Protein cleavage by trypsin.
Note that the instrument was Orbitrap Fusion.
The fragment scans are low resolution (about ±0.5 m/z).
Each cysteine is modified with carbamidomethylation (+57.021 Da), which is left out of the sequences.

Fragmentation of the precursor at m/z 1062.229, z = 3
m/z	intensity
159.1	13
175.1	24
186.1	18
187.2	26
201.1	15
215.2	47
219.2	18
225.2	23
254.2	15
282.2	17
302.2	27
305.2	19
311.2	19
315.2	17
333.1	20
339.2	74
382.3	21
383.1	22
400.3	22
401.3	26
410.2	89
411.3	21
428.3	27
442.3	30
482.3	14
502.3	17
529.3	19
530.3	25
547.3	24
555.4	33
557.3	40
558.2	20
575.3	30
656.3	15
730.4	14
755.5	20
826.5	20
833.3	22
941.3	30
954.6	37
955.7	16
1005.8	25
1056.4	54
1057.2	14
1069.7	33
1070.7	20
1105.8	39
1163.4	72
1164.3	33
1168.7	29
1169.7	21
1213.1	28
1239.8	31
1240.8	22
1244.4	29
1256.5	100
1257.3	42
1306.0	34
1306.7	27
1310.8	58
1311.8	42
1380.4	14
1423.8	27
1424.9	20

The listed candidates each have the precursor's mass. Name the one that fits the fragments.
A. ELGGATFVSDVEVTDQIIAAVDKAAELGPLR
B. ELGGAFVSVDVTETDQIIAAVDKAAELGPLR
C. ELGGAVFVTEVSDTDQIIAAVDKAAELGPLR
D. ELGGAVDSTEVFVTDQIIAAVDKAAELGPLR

B.

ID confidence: almost certain
Assignments:
ion	m/z
y1	175.1
a2	215.2
b2-H2O	225.2
b3-H2O	282.2
b4-H2O	339.2
a5	400.3
b5-H2O	410.2
b5-H2O 13C	411.3
b5	428.3
y4	442.3
a6	547.3
y5	555.4
b6-H2O	557.3
b6	575.3
b7-H2O or y13++	656.3
y7	755.5
y8	826.5
y16++	833.3
y18++	941.3
y9	954.6
y9 13C	955.7
y19++	1005.8
y10	1069.7
y10 13C	1070.7
y21++	1105.8
y22++	1163.4
y11	1168.7
y11 13C	1169.7
y23++	1213.1
y12	1239.8
y12 13C	1240.8
y24++	1256.5
y25++	1306.0
y13	1310.8
y13 13C	1311.8
y14	1423.8
y14 13C	1424.9